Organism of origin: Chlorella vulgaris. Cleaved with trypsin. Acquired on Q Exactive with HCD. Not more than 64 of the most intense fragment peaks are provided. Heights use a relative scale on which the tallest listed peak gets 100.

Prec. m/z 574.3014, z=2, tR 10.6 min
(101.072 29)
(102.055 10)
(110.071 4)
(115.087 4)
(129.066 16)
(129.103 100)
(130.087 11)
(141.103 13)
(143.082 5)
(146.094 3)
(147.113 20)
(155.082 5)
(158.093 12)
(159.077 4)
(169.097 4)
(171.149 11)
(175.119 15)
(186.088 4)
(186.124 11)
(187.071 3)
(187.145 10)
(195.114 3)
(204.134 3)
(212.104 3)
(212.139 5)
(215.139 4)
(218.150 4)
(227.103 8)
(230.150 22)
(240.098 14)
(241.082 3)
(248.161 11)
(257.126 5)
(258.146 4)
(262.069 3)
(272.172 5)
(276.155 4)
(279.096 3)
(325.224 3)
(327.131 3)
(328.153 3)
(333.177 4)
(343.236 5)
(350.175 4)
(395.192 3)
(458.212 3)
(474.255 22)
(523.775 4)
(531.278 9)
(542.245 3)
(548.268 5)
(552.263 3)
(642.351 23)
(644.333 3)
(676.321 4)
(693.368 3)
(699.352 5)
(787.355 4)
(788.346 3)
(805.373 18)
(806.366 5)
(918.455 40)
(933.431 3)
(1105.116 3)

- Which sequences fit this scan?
  - TKLEQSQGEK	0.99

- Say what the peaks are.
  101.07: Imm-Q | 102.06: Imm-E | 129.10: y1-H2O | 130.09: y1-NH3 | 147.11: y1 | 212.14: b2-H2O | 230.15: b2 | 258.15: y2-H2O | 276.16: y2 | 325.22: b3-H2O | 333.18: y3 | 343.24: b3 | 523.78: y9++ | 548.27: y5 | 676.32: y6 | 787.36: y7-H2O | 788.35: y7-NH3 | 805.37: y7 | 918.46: y8

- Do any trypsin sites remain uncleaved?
  Yes, 1: after K2.